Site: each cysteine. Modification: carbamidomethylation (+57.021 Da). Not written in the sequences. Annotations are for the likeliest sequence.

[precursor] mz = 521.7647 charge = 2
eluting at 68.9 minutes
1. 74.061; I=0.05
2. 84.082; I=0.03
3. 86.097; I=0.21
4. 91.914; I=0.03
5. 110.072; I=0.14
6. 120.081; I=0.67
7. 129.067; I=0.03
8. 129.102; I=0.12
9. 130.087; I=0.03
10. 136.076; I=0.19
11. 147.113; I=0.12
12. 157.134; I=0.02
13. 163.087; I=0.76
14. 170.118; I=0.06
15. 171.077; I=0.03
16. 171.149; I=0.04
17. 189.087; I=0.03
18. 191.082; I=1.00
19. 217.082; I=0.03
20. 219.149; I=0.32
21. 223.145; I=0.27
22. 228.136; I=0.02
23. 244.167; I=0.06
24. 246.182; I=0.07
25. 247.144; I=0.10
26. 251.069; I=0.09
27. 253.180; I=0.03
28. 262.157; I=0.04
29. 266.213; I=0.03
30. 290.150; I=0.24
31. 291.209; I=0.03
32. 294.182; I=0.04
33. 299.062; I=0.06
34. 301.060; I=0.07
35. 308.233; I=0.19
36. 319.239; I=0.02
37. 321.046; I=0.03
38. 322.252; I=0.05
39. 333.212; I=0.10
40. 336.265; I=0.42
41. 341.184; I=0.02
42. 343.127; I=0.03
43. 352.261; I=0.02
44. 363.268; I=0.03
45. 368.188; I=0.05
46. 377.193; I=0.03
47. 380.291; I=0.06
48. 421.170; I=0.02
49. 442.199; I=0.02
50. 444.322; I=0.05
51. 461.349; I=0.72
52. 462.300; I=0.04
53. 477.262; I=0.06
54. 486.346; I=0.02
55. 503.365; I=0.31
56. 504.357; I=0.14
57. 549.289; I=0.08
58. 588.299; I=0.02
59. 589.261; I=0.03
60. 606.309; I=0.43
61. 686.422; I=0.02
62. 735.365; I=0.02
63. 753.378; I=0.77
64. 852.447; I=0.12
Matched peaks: 147.113 -> y1 +K, 246.182 -> y2 +V, 333.212 -> y3 +S, 549.289 -> y5 +SE, 606.309 -> y6 +G, 753.378 -> y7 +F, 377.193 -> y7 2+, 852.447 -> y8 +V, 191.082 -> b1 +[Carbamyl]-F, 290.150 -> b2 +V, 129.102 -> y1-H2O, 130.087 -> y1-NH3, 588.299 -> y6-H2O, 735.365 -> y7-H2O, 368.188 -> y7-H2O 2+, 163.087 -> a1, 262.157 -> a2, 189.087 -> internal-SE-CO, 217.082 -> internal-SE, 219.149 -> internal-VF-CO, 247.144 -> internal-VF, 421.170 -> internal-FGSE, 84.082 -> imm K-NH3, 120.081 -> imm F
Peptide call: [Carbamyl]-FVFGSESVK (0.99)
Modified residues: carbamylation on the N-terminus
Chemical formula: C48H71N11O15
Mass error: +1.7 ppm
Observed mass: 1041.515 Da
Order not shown by the fragments: S5-E6

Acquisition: Derived from Homo sapiens. Sample conditions: strain: U2OS; treatment: hydroxyurea; time: 2 h; extract: His10-SUMO-2 conjugate purification (denaturing). Digestion protease: trypsin. Fragmentation: HCD.